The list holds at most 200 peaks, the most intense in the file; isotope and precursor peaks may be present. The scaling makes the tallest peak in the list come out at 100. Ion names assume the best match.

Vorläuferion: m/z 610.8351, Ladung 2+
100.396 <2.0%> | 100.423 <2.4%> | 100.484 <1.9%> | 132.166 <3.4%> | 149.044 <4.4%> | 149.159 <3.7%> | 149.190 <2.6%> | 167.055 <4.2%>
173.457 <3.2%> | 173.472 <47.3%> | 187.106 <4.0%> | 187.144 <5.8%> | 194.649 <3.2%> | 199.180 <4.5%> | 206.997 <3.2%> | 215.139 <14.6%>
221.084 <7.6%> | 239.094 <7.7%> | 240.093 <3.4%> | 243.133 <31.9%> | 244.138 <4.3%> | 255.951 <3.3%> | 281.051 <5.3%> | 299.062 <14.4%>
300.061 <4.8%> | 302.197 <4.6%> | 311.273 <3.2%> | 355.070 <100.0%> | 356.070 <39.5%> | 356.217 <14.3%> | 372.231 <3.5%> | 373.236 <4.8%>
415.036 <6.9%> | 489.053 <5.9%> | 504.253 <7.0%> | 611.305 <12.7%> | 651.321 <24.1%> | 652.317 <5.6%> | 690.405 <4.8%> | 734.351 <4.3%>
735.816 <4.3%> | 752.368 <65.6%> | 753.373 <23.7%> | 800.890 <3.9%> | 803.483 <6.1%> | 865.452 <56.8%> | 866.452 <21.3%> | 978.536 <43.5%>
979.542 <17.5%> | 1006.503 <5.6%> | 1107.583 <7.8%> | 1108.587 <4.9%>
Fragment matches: 504.253 is y4, 651.321 is y5, 752.368 is y6, 865.452 is y7, 978.536 is y8, 1107.583 is y9, 243.133 is b2, 356.217 is b3, 244.138 is y2-H2O, 734.351 is y6-H2O, 215.139 is a2, 753.373 is y6 isotope, 866.452 is y7 isotope, 979.542 is y8 isotope, 1108.587 is y9 isotope
Putative peptide: IEILTFNQSR
Confidence in the match: 0.99
Other possibilities: none
PTMs: none
Monoisotopic mass: 1219.6561 Da
Matched intensity: 49%
Bond coverage: 6 of 9
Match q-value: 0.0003
Protein: UTP--glucose-1-phosphate uridylyltransferase (fyu1, B6JXG2)
Order not shown by the fragments: N7-R10

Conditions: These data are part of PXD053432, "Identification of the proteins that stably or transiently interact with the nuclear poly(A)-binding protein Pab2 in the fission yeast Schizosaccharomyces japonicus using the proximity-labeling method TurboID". This sample is of Schizosaccharomyces japonicus origin. Sample conditions: material: vegetative cells; genotype: Pab2-TurboID fusion; treatment: bait: Pab2-TurboID proximity labeling; extract: streptavidin enrichment of biotinylated proteins. Protease used: trypsin. Run on Orbitrap Fusion, fragmented with HCD.